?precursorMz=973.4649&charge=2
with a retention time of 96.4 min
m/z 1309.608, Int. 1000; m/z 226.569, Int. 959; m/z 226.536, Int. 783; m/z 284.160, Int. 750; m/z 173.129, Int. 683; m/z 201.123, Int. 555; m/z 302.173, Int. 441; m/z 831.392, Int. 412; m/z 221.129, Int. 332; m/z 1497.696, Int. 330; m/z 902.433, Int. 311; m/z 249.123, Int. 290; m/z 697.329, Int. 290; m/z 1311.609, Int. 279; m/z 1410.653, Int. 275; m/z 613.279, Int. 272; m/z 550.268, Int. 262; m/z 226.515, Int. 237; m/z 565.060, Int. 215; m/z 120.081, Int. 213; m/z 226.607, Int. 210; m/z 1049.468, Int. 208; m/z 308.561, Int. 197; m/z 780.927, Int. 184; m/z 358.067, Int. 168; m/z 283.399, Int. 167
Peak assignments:
  613.279 y5
  831.392 y7
  902.433 y8
  1309.608 y11
  1410.653 y12
  1497.696 y13
  201.123 b2
  302.173 b3
  697.329 y12-NH3^2+
  284.160 b3-H2O
  173.129 a2
  221.129 int. TF-CO
  249.123 int. TF
  550.268 int. PYFAA
  120.081 immonium F
Ranked matches:
1) SITFSTPYFAAFYSTDK (very high, 99%)
Modified residues: none
Theoretical neutral mass: 1944.9145 Da
Error: +0.4 ppm
Cleavages seen: 8 of 16
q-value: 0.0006
Residues the ladder does not order: S1-I2, P7-F9, A11-F12, Y13-K17

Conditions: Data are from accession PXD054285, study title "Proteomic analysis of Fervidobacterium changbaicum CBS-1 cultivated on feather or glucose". The biological material was derived from Fervidobacterium changbaicum. Experimental condition: strain: CBS-1; genome: CP026721. Protease: trypsin. What were the spectra measured on? Orbitrap Exploris 480.